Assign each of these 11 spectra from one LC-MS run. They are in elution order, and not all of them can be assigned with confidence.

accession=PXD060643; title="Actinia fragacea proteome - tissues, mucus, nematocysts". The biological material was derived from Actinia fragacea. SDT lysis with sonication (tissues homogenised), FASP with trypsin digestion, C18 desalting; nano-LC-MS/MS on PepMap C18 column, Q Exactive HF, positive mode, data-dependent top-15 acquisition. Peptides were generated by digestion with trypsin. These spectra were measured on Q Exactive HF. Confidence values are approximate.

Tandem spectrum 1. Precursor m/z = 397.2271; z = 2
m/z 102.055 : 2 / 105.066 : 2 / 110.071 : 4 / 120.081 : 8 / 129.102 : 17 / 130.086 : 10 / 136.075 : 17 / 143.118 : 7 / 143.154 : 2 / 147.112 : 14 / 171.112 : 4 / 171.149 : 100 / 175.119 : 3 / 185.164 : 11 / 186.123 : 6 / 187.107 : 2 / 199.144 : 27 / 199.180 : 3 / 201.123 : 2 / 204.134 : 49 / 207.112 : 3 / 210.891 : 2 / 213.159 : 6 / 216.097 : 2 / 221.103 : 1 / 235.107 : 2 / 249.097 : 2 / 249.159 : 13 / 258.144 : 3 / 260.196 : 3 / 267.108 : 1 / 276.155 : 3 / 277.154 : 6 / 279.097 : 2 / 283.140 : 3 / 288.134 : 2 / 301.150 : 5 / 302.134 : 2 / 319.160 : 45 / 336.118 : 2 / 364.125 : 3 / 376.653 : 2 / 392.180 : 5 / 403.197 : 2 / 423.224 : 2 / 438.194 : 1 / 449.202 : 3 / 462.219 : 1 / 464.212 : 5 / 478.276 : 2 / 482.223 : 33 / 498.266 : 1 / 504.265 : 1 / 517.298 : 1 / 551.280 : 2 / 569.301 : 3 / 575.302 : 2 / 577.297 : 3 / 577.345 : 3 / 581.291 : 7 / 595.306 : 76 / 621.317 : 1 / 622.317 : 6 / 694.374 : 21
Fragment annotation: 147.112 -> y1 +K, 204.134 -> y2 +G, 319.160 -> y3 +D, 482.223 -> y4 +Y, 595.306 -> y5 +L, 694.374 -> y6 +V, 199.144 -> b2 +VV, 129.102 -> y1-H2O, 130.086 -> y1-NH3, 186.123 -> y2-H2O, 187.107 -> y2-NH3, 301.150 -> y3-H2O, 302.134 -> y3-NH3, 464.212 -> y4-H2O, 577.297 -> y5-H2O, 171.149 -> a2, 185.164 -> internal VL-CO, 213.159 -> internal VL, 249.159 -> internal LY-CO, 277.154 -> internal LY, 279.097 -> internal YD, 336.118 -> internal YDG, 392.180 -> internal LYD, 449.202 -> internal LYDG, 136.075 -> imm Y
Call: VVLYDGK
Posterior probability: 0.98
Monoisotopic mass: 792.4382 Da; Precursor error: +1.9 ppm; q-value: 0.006

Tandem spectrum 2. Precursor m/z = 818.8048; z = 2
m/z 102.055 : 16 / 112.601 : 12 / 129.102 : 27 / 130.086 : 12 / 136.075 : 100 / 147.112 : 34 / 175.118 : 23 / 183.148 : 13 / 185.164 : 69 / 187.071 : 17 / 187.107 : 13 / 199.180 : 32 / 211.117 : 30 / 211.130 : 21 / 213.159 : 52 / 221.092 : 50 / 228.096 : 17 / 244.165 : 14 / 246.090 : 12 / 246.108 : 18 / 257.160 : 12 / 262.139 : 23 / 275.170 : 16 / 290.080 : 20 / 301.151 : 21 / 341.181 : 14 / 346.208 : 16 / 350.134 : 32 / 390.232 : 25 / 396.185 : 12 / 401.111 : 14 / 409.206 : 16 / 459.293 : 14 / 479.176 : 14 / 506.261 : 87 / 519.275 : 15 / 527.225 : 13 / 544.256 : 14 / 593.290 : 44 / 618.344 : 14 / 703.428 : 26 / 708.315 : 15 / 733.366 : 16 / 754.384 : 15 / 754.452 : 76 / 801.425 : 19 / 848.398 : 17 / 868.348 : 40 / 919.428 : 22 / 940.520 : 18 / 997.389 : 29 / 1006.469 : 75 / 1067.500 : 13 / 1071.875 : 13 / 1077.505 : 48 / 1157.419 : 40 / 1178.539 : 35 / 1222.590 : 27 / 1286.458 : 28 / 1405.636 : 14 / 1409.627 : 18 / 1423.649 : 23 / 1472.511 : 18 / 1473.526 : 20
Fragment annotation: none
Call: no peptide assigned

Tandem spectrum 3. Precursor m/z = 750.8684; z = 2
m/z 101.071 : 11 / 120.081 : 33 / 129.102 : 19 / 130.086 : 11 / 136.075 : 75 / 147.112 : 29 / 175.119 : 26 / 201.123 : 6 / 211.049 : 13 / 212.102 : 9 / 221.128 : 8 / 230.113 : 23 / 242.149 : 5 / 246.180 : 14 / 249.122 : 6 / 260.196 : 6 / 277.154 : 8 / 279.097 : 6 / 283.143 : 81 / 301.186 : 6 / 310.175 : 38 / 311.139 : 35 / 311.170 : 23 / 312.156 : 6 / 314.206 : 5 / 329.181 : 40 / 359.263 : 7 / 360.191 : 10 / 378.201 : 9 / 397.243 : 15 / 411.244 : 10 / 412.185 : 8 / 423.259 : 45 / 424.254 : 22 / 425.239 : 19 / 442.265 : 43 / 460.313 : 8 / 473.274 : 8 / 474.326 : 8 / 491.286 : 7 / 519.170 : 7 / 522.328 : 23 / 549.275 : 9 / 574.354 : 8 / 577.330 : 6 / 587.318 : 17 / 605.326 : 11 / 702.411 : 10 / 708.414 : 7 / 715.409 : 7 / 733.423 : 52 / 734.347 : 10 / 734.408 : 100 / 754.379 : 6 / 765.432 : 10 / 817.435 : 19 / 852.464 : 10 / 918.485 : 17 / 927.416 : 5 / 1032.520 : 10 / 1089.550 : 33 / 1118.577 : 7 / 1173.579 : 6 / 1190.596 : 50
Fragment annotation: none
Call: no confident match

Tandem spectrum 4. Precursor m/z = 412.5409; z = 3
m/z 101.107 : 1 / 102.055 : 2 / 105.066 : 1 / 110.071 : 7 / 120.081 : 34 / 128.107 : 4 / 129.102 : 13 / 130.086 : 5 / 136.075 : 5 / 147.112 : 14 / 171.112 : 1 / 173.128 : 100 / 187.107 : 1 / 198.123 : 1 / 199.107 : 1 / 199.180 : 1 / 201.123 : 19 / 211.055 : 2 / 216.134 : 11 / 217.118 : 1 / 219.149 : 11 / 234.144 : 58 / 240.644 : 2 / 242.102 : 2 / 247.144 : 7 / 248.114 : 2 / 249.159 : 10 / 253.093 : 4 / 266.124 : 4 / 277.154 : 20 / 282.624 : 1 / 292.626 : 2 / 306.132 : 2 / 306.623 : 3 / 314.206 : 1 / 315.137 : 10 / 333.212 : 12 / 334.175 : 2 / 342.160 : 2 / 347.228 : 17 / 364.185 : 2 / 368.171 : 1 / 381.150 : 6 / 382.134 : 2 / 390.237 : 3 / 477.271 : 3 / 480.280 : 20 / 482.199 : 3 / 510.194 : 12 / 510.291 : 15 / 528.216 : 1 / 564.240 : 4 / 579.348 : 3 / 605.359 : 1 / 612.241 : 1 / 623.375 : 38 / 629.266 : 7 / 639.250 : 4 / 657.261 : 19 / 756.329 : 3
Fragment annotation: none
Call: none found

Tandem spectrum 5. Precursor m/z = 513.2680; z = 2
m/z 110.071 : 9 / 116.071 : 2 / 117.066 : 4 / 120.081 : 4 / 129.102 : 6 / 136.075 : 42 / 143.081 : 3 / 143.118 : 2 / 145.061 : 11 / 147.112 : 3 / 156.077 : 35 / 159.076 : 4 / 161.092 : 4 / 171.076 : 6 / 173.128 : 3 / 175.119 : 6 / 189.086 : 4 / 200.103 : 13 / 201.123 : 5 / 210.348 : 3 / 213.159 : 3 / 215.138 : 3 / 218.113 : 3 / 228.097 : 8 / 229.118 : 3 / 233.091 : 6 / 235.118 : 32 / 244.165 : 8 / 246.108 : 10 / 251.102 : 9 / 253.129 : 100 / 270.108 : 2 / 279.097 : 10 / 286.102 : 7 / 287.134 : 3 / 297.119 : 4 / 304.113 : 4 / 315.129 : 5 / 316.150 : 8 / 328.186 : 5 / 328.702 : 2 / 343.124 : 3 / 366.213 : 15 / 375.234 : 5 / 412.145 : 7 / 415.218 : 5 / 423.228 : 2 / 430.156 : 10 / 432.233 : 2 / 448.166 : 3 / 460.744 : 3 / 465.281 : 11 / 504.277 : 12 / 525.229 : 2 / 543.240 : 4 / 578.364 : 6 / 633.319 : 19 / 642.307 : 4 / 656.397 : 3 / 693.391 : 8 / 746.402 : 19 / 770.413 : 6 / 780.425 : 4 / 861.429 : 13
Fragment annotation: 175.119 -> y1 +R, 375.234 -> y3 +LS, 504.277 -> y4 +E, 780.425 -> y6 +LY, 159.076 -> b2 +TG, 246.108 -> b3 +S, 228.097 -> b3-H2O, 218.113 -> a3, 136.075 -> imm Y
Call: TGSLYELSR
Posterior probability: 0.70

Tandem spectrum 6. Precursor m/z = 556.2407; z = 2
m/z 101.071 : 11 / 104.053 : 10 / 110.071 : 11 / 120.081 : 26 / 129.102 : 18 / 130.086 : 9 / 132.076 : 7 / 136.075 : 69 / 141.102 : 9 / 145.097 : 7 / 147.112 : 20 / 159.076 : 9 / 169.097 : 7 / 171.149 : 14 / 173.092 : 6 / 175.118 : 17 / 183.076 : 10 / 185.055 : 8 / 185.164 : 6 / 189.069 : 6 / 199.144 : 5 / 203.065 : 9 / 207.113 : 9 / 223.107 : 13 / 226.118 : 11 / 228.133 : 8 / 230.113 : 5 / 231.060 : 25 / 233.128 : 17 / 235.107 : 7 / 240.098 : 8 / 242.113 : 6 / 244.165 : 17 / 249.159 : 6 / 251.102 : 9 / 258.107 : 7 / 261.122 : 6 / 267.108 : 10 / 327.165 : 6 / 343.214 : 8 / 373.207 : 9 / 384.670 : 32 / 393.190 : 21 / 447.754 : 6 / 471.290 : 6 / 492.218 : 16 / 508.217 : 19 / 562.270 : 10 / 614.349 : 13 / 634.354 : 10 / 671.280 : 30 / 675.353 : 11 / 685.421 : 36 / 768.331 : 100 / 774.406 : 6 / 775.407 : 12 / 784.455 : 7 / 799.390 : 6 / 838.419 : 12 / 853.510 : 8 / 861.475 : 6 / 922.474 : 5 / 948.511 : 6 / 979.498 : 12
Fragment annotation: 175.118 -> y1 +R, 393.190 -> y3 +SM, 508.217 -> y4 +D, 671.280 -> y5 +Y, 768.331 -> y6 +P, 384.670 -> y6 2+, 231.060 -> b2 +DD, 203.065 -> a2, 104.053 -> imm M, 136.075 -> imm Y
Call: DDLPYDSMR
Posterior probability: 0.99
Monoisotopic mass: 1110.4652 Da; Precursor error: +1.5 ppm; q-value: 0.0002

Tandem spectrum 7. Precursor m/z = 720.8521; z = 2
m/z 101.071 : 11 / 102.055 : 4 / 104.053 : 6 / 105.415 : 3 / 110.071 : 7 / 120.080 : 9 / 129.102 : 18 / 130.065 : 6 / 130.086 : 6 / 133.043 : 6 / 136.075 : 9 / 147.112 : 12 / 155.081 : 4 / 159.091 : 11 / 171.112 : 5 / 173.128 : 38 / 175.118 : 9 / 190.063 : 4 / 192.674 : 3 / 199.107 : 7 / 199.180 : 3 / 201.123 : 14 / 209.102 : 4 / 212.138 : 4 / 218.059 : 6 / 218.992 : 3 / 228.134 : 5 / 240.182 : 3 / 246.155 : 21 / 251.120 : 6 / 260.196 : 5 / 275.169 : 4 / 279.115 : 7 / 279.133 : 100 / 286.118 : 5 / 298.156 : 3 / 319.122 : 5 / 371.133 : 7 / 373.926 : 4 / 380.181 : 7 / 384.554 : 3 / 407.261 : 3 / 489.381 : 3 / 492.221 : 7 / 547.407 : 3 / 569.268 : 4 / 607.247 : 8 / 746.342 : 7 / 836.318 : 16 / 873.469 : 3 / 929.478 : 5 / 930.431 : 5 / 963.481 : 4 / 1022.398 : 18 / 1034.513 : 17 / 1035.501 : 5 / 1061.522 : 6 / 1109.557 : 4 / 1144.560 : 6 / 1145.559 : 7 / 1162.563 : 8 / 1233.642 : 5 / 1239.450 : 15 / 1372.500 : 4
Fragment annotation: none
Call: no confident match

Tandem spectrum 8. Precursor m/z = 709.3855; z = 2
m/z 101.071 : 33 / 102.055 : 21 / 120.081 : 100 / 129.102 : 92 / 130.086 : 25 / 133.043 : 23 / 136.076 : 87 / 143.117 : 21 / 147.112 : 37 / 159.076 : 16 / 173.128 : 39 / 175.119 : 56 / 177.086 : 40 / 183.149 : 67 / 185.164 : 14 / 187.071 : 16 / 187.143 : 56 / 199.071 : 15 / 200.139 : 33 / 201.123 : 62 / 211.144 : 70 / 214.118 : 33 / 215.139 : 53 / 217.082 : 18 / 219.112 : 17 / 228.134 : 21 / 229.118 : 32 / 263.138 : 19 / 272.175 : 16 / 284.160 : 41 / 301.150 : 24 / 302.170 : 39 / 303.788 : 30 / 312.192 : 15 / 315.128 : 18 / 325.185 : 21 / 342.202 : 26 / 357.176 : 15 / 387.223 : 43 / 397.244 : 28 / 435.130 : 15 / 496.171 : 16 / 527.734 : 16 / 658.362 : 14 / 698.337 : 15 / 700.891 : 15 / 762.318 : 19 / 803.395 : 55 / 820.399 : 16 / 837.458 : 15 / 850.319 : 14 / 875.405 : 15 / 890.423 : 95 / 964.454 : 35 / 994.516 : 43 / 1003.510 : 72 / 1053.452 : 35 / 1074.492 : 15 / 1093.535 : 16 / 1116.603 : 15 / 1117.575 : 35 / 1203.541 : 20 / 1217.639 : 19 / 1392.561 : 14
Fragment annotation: 175.119 -> y1 +R, 803.395 -> y7, 890.423 -> y8 +S, 1003.510 -> y9 +L, 1116.603 -> y10 +I, 1217.639 -> y11 +T, 201.123 -> b2 +SL, 302.170 -> b3 +T, 284.160 -> b3-H2O, 397.244 -> b4-H2O, 173.128 -> a2, 357.176 -> internal LNE, 102.055 -> imm E
Call: SLTILSGNLNETR
Posterior probability: 0.95
Monoisotopic mass: 1416.7573 Da; Precursor error: -0.6 ppm; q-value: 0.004

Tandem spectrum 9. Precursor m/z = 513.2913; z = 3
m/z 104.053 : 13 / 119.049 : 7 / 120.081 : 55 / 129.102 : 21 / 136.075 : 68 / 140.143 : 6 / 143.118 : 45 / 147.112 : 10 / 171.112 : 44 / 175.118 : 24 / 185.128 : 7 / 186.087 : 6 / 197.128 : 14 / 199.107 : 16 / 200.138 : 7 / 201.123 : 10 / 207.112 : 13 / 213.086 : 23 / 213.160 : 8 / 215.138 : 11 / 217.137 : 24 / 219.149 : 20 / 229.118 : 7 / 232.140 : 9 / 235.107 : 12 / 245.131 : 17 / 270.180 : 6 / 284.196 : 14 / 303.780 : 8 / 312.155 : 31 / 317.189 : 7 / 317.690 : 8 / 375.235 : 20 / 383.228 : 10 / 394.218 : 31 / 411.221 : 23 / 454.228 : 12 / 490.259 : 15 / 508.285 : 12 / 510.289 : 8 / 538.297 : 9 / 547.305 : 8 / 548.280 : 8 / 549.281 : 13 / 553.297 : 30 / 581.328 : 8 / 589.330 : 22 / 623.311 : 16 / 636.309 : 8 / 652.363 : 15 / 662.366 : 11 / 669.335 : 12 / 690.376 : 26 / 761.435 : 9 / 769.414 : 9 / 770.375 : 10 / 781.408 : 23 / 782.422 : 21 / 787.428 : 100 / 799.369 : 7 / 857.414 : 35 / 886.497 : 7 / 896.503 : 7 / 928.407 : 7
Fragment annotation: 175.118 -> y1 +R, 375.235 -> y3 +TV, 490.259 -> y4 +D, 589.330 -> y5 +V, 690.376 -> y6 +T, 787.428 -> y7 +P, 394.218 -> y7 2+, 886.497 -> y8 +V, 171.112 -> b2 +VA, 454.228 -> b5 +APD, 553.297 -> b6 +V, 652.363 -> b7 +V, 769.414 -> y7-H2O, 143.118 -> a2, 312.155 -> internal PDV, 411.221 -> internal PDVV, 510.289 -> internal PDVVV
Call: VAAPDVVVPTVDTVR
Posterior probability: 0.99
Monoisotopic mass: 1536.8512 Da; Precursor error: +0.6 ppm; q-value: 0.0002

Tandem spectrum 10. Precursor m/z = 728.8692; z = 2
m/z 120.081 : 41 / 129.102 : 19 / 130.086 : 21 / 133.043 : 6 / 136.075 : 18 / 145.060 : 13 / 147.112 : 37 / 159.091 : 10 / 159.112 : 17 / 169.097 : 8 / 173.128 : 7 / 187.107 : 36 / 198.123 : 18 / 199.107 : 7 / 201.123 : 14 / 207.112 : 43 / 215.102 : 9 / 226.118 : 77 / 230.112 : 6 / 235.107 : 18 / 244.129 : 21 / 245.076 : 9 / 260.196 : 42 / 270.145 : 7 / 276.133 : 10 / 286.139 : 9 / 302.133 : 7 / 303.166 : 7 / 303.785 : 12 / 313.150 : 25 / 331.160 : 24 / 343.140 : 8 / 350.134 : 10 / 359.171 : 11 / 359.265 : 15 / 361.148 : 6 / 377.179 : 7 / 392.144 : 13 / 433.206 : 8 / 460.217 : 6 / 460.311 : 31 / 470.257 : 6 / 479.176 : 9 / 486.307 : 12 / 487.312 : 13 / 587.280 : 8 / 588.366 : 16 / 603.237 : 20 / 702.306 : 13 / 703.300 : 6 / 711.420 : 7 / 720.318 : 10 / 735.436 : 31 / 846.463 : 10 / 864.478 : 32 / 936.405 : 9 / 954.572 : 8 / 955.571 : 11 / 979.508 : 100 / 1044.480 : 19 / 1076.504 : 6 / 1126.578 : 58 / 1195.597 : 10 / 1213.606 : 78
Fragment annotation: 147.112 -> y1 +K, 260.196 -> y2 +I, 359.265 -> y3 +V, 460.311 -> y4 +T, 588.366 -> y5 +Q, 735.436 -> y6 +F, 864.478 -> y7 +E, 979.508 -> y8 +D, 1126.578 -> y9 +F, 1213.606 -> y10 +S, 145.060 -> b2 +GS, 244.129 -> b3 +V, 331.160 -> b4 +S, 129.102 -> y1-H2O, 130.086 -> y1-NH3, 846.463 -> y7-H2O, 1195.597 -> y10-H2O, 226.118 -> b3-H2O, 313.150 -> b4-H2O, 460.217 -> b5-H2O, 303.166 -> a4, 159.112 -> internal SV-CO, 169.097 -> internal SV-H2O, 173.128 -> internal TV-CO, 187.107 -> internal SV, 201.123 -> internal TV, 207.112 -> internal SF-CO, 230.112 -> internal QT, 235.107 -> internal SF, 245.076 -> internal DE, 276.133 -> internal FQ, 350.134 -> internal SFD, 359.171 -> internal FQT-H2O, 377.179 -> internal FQT, 392.144 -> internal FDE, 479.176 -> internal SFDE, 120.081 -> imm F
Call: GSVSFDEFQTVIK
Posterior probability: 0.99
Monoisotopic mass: 1455.7246 Da; Precursor error: -0.5 ppm; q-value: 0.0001

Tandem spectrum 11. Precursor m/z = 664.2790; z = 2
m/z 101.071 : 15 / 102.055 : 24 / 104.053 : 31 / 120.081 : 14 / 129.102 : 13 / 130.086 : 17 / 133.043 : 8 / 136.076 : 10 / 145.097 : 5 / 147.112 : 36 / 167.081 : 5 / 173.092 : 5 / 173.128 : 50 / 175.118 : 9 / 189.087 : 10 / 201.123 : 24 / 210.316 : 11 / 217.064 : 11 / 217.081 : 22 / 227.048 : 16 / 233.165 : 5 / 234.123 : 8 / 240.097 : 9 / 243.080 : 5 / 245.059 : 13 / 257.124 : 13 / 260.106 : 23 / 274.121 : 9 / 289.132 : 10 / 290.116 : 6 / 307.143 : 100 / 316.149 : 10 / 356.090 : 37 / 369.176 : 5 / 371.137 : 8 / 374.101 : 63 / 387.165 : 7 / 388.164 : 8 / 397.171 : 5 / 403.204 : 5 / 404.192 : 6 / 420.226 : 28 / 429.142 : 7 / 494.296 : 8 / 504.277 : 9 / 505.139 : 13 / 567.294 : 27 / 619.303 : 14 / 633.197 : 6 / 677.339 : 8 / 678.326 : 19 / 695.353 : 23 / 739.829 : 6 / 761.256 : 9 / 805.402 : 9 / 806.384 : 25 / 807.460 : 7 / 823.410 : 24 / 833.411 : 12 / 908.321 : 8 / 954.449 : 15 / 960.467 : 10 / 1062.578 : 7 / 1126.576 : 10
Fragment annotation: none
Call: unknown